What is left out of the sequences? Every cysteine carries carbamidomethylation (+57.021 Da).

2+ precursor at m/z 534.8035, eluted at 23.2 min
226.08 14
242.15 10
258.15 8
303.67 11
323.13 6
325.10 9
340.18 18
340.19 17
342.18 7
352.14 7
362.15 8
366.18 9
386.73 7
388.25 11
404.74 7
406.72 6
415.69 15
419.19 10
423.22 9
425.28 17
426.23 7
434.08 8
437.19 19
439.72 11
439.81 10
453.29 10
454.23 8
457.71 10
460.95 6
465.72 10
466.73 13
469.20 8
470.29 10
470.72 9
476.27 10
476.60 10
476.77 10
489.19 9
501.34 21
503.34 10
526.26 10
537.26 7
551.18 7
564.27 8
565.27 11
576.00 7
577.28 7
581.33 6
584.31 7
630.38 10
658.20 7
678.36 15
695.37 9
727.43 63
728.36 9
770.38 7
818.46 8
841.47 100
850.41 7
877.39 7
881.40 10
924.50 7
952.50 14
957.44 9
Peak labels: 258.15 = y2-NH3 | 342.18 = b3 | 388.25 = y3 | 454.23 = internal-NPEL | 469.20 = internal-QNPE | 476.27 = y8-H2O^2 | 476.77 = y8-H2O^2 M+1 | 501.34 = y4 | 581.33 = internal-PELLQ | 630.38 = y5 | 727.43 = y6 | 841.47 = y7 | 952.50 = y8-NH3
Peptide matches: {"VQNPELLQK": "99%"}
Mods: none
Intensity explained: 36%
Cleavages seen: 5 of 8
From protein: Anillin (ANLN, A0AAA9T689)
Protein positions: 318-326
Measured neutral mass: 1067.592 Da

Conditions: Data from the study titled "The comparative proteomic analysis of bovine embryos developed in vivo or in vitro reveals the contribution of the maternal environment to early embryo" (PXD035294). Species sampled: Bos taurus. The sample was digested using trypsin. Analysis was carried out on timsTOF.